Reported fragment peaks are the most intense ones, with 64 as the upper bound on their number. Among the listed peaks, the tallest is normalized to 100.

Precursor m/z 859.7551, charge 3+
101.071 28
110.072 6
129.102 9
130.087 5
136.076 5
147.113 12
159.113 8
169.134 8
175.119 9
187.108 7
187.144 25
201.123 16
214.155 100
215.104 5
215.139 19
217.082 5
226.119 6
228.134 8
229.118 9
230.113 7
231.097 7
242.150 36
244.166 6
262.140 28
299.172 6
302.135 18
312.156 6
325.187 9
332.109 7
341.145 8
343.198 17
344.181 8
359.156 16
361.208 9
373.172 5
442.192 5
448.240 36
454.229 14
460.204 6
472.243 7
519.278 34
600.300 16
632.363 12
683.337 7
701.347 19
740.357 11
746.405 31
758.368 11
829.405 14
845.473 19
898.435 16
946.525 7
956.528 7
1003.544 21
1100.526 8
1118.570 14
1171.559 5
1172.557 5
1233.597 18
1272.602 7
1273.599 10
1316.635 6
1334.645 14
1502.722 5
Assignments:
y1: 147.113
y2: 262.140
y3: 361.208
y4: 448.240
y5: 519.278
y6: 632.363
y7: 746.405
y8: 845.473
y9: 946.525
y10: 1003.544
y11: 1118.570
y12: 1233.597
y13: 1334.645
b2: 242.150
b3: 343.198
b4: 472.243
b5: 600.300
b6: 701.347
b7: 758.368
b8: 829.405
y1-H2O: 129.102
y1-NH3: 130.087
y3-NH3: 344.181
y13-H2O: 1316.635
b3-H2O: 325.187
b4-H2O: 454.229
b6-H2O: 683.337
b7-H2O: 740.357
b9-H2O: 898.435
a1: 101.071
a2: 214.155
internal-SV-CO: 159.113
internal-SV: 187.108
internal-IT-CO: 187.144
internal-TV: 201.123
internal-VD: 215.104
internal-IT: 215.139
internal-TD: 217.082
internal-NI: 228.134
internal-DL: 229.118
internal-QT: 230.113
internal-TE: 231.097
internal-NIA: 299.172
internal-SVD: 302.135
internal-TDD: 332.109
internal-TEQ-H2O: 341.145
internal-TEQ: 359.156
internal-ASVD: 373.172
internal-TEQT: 460.204
Candidates:
1) [Carbamidomethyl]-AITEQTGASVDLTDDGTVNIASVDK, 75%
Observed mass: 2576.243 Da

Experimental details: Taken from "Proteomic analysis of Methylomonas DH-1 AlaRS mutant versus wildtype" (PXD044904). In terms of species, the sample is from Methylomonas sp. Recorded for this sample: strain: DH-1; material: cells; medium: nitrate mineral salts medium with 20% methane. The digestion used trypsin. MS/MS on Q Exactive Plus, fragmentation by HCD.